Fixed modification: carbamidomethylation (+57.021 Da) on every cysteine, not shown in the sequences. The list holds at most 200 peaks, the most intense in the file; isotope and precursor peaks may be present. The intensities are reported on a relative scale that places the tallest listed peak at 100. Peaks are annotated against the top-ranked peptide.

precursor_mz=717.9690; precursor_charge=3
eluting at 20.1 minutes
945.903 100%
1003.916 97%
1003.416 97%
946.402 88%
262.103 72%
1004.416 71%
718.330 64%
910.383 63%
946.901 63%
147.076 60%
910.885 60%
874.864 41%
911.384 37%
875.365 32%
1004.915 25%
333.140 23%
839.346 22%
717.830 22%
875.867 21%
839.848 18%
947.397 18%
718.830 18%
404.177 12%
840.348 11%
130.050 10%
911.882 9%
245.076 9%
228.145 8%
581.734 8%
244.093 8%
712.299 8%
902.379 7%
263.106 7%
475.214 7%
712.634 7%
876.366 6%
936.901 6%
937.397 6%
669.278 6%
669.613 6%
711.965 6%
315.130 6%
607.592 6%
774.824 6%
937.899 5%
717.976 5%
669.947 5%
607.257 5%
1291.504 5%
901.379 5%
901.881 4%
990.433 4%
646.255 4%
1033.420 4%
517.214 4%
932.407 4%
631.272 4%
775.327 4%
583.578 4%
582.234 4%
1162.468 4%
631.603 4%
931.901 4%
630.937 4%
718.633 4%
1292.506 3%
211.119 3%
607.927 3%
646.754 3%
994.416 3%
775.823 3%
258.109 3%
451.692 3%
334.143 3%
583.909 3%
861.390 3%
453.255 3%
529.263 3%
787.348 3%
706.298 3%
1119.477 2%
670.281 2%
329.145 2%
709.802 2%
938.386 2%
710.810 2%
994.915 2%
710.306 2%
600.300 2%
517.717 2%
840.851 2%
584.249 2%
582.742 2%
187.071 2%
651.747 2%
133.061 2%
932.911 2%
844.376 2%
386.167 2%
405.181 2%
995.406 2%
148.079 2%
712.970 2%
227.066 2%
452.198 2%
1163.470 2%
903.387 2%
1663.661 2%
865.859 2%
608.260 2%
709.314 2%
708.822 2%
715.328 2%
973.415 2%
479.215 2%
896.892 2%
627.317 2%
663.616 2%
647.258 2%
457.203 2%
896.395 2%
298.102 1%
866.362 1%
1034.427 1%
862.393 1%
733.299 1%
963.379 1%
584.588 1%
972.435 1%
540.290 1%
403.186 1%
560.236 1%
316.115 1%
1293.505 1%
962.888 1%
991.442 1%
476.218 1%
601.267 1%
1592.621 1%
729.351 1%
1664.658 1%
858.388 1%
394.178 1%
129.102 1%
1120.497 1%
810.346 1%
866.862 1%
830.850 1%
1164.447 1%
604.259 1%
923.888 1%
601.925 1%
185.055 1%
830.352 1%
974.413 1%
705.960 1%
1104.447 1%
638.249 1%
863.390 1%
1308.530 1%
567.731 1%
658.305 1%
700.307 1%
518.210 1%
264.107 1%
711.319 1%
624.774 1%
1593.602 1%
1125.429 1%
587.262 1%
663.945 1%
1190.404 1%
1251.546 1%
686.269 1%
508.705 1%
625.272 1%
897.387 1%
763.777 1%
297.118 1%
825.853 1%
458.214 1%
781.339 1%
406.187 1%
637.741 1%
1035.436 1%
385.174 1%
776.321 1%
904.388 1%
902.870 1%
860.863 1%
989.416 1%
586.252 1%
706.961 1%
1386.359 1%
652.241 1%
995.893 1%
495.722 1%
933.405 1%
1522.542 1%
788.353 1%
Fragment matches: 147.076 y1 +Q, 262.103 y2 +D, 333.140 y3 +A, 404.177 y4 +A, 475.214 y5 +A, 604.259 y6 +E, 733.299 y7 +E, 861.390 y8 +K, 990.433 y9 +E, 495.722 y9 2+, 1119.477 y10 +E, 962.888 y17 2+, 228.145 b2 +AR, 453.255 b4 +PQ, 540.290 b5 +S, 627.317 b6 +S, 787.348 b7 +C, 394.178 b7 2+, 902.379 b8 +D, 451.692 b8 2+, 1033.420 b9 +M, 517.214 b9 2+, 1162.468 b10 +E, 581.734 b10 2+, 1291.504 b11 +E, 646.255 b11 2+, 774.824 b13 2+ +KE, 839.346 b14 2+ +E, 874.864 b15 2+ +A, 910.383 b16 2+ +A, 945.903 b17 2+ +A, 1003.416 b18 2+ +D, 130.050 y1-NH3, 244.093 y2-H2O, 245.076 y2-NH3, 315.130 y3-H2O, 316.115 y3-NH3, 386.167 y4-H2O, 457.203 y5-H2O, 586.252 y6-H2O, 972.435 y9-H2O, 973.415 y9-NH3, 211.119 b2-NH3, 385.174 b7-H2O 2+, 637.741 b11-NH3 2+, 865.859 b15-H2O 2+, 901.379 b16-H2O 2+, 936.901 b17-H2O 2+, 994.416 b18-H2O 2+, 711.965 parent-H2O 3+, 187.071 int. AD, 258.109 int. AAD, 329.145 int. AAAD, 148.079 y1 13C, 263.106 y2 13C, 264.107 y2 13C2, 334.143 y3 13C, 405.181 y4 13C, 406.187 y4 13C2, 452.198 b8 2+ 13C, 476.218 y5 13C, 517.717 b9 2+ 13C, 582.234 b10 2+ 13C, 638.249 b11-NH3 2+ 13C, 646.754 b11 2+ 13C, 647.258 b11 2+ 13C2, 712.299 parent-H2O 3+ 13C, 712.634 parent-H2O 3+ 13C2, 712.970 parent-H2O 3+ 13C3, 775.327 b13 2+ 13C, 775.823 b13 2+ 13C2, 776.321 b13 2+ 13C3, 788.353 b7 13C, 839.848 b14 2+ 13C, 840.348 b14 2+ 13C2, 840.851 b14 2+ 13C3, 862.393 y8 13C, 863.390 y8 13C2, 866.362 b15-H2O 2+ 13C, 866.862 b15-H2O 2+ 13C2, 875.365 b15 2+ 13C, 875.867 b15 2+ 13C2, 876.366 b15 2+ 13C3, 901.881 b16-H2O 2+ 13C, 903.387 b8 13C, 904.388 b8 13C2, 910.885 b16 2+ 13C, 911.384 b16 2+ 13C2, 911.882 b16 2+ 13C3, 937.397 b17-H2O 2+ 13C, 937.899 b17-H2O 2+ 13C2, 946.402 b17 2+ 13C, 946.901 b17 2+ 13C2, 947.397 b17 2+ 13C3, 974.413 y9-NH3 13C, 991.442 y9 13C, 994.915 b18-H2O 2+ 13C, 1003.916 b18 2+ 13C, 1004.416 b18 2+ 13C2, 1004.915 b18 2+ 13C3, 1034.427 b9 13C, 1035.436 b9 13C2, 1163.470 b10 13C, 1292.506 b11 13C, 1293.505 b11 13C2
Best hit: ARPQSSCDMEEKEEAAADQ
Confidence: 99%
Elemental formula: C83H134N26O37S2
Calculated monoisotopic mass: 2150.8845 Da
Cleavages seen: 16 of 18
Neutral mass: 2150.885 Da

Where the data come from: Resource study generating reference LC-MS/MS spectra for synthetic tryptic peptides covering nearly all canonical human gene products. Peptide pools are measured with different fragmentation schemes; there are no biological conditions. The sample: run type: standard. Peptide fragmentation: HCD. The sample consists of synthetic peptides.